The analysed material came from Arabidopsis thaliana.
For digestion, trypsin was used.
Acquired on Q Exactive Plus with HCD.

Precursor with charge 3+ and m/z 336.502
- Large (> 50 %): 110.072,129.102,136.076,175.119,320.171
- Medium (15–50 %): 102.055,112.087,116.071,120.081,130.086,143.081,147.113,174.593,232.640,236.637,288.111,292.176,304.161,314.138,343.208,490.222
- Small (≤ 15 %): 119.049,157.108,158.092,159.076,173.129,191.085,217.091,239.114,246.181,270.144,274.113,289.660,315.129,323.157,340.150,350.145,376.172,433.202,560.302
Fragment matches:
- y(1) +R, 175.119
- y(2) +E, 304.161
- y(3) +E, 433.202
- y(4) +G, 490.222
- b(2) +RY, 320.171
- y(1)-H2O, 157.108
- y(1)-NH3, 158.092
- a(2), 292.176
- imm(E), 102.055
- imm(R-NH3), 112.087
- imm(Y), 136.076
Top hit: RYPTGEER - 0.99
Molecular formula: C42H66N14O15 | Calculated monoisotopic mass: 1006.4832 Da | Explained intensity: 39% | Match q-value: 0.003